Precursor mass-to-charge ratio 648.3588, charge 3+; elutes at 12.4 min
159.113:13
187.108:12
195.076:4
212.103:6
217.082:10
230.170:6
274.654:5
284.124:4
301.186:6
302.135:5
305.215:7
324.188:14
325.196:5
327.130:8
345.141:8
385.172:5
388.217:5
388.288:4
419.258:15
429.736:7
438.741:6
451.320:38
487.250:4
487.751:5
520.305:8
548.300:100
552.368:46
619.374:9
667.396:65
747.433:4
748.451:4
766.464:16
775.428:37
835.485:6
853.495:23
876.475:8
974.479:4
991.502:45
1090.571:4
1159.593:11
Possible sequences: {"[+304.2071]-NEVQTDVSVDTK[+304.2071]": "confident, 99%"}
Modifications: a TMTpro tag on the N-terminus and a TMTpro tag on K12
Elemental formula: C70[13C]14H141N17[15N]4O30
Calculated mass: 1942.0504 Da
Matched intensity: 87%
Bond coverage: 10 of 11
Protein: Twinfilin-1 (Twf1, Q91YR1)
Species: Mus musculus
Measured neutral mass: 1942.055 Da
Annotation: b2 (548.300) | y3 (667.396) | y2 (552.368) | b6 (991.502) | y1 (451.320) | b4 (775.428) | y5 (853.495) | y4 (766.464) | b1 (419.258) | int(VS-28) (159.113) | int(VS) (187.108) | b8-18 (1159.593) | int(TD) (217.082) | a3 (619.374) | b5 (876.475) | int(QTD-18) (327.130) | a2 (520.305) | int(QTD) (345.141) | intact tag (305.215) | y5-18 (835.485) | y3-18^2+ (325.196) | int(DVS) (302.135) | b7 (1090.571) | a4 (747.433) | y4-18 (748.451) | int(DVS-18) (284.124) | b6-17 (974.479)

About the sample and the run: Sample: Mus musculus. The study develops a luminescence-based high-throughput assay for GLUT4 translocation and identifies a small-molecule insulin sensitizer that acts through Unc119 proteins, independently of PPAR. Proteomics samples were TMTpro 16-plex labelled, pooled and fractionated, so each run holds a mix of conditions. Conditions of this sample: multiplex: pooled TMTpro-16plex channels of mixed experimental conditions. For digestion, trypsin was used. Acquired on Orbitrap Eclipse with HCD.